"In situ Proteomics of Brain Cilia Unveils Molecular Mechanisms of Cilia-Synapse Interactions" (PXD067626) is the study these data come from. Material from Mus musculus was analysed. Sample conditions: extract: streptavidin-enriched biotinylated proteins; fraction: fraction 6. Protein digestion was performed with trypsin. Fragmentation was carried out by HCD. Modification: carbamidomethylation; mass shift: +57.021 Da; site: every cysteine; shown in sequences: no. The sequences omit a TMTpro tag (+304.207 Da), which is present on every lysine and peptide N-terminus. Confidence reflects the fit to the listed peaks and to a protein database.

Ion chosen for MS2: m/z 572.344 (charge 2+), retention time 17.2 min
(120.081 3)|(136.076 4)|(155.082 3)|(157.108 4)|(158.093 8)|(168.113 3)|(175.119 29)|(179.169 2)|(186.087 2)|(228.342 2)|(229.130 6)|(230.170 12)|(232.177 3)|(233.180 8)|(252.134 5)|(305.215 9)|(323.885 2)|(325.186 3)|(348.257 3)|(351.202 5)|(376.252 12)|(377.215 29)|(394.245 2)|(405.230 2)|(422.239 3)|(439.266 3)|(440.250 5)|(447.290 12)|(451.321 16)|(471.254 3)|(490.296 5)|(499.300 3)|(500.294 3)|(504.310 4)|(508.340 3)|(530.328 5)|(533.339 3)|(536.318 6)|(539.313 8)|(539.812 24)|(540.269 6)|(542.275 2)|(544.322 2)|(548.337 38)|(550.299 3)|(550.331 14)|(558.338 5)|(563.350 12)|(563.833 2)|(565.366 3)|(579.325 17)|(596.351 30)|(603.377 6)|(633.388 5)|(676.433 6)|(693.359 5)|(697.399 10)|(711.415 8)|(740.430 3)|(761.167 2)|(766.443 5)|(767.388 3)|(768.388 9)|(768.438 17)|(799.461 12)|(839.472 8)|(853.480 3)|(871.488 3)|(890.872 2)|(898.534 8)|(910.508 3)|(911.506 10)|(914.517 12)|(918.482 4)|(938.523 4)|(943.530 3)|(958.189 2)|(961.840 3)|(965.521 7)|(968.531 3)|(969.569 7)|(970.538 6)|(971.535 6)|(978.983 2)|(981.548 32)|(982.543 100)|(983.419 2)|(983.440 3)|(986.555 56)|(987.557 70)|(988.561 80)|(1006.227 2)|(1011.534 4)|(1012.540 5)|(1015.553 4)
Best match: AATPPGVAR [99%]
Modified residues: only the fixed ones | Elemental formula: C44[13C]7H87N13[15N]2O14 | Monoisotopic mass: 1142.6732 Da | Bonds covered: 7 of 8 | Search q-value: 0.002 | Protein match: Voltage-dependent calcium channel beta subunit-associated regulatory protein (Cbarp, Q66L44) | Protein's organism: Mus musculus | Residues the ladder does not order: P5-G6
Peak annotations:
| m/z | ion |
|---|---|
| 157.108 | y1-H2O |
| 158.093 | y1-NH3 |
| 175.119 | y1 |
| 229.130 | y2-NH3 |
| 252.134 | int. PPG |
| 305.215 | tag ion |
| 325.186 | int. PGVA |
| 348.257 | a1 |
| 351.202 | int. PPGV |
| 376.252 | b1 |
| 422.239 | int. PPGVA |
| 447.290 | b2 |
| 499.300 | y5 |
| 530.328 | b3-H2O |
| 548.337 | b3 |
| 563.833 | precursor-NH3^2 |
| 579.325 | y6-NH3 |
| 596.351 | y6 |
| 697.399 | y7 |
| 768.438 | y8 |
| 799.461 | b6 |
| 898.534 | b7 |
| 969.569 | b8 |